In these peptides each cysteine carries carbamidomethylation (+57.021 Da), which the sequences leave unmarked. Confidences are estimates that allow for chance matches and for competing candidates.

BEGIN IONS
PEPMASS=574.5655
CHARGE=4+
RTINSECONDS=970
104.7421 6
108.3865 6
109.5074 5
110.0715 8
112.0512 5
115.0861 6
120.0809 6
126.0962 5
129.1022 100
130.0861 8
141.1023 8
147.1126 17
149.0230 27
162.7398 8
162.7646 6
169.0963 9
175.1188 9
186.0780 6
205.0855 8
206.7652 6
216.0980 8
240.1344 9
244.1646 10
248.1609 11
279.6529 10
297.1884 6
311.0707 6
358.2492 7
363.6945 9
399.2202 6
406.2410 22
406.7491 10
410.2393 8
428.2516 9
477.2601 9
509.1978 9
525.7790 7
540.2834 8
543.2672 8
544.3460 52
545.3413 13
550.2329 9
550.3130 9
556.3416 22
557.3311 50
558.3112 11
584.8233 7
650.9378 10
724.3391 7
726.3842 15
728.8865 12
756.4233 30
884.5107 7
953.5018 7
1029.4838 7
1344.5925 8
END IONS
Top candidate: GTKRDPALNSGVSQKPDPAKTK
Estimated confidence: very likely, 90%
Modified residues: none; Molecular formula: C97H167N31O33; Calculated mass: 2294.2343 Da; Mass error: -0.6 ppm; Intensity explained: 44%; Bonds covered: 10 of 21; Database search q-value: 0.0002; Taxon: Homo sapiens; Precursor neutral mass: 2294.233 Da
Interpreted peaks:
| m/z | ion |
|---|---|
| 129.1022 | y1-H2O |
| 544.3460 | y5 |
| 756.4233 | y7 |
| 147.1126 | y1 |
| 726.3842 | b7 |
| 728.8865 | y14²⁺ |
| 248.1609 | y2 |
| 279.6529 | b5²⁺ |
| 477.2601 | b9²⁺ |
| 550.3130 | y10²⁺ |
| 363.6945 | b7²⁺ |
| 540.2834 | b5-H2O |
| 130.0861 | y1-NH3 |
| 884.5107 | y8 |
| 953.5018 | b9 |
| 358.2492 | y3-H2O |

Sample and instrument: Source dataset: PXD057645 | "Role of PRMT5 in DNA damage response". Sample: Homo sapiens. Experimental condition: treatment: untreated. Protease used: trypsin. For these measurements the instrument was Orbitrap Exploris 240 and fragmentation was done by HCD.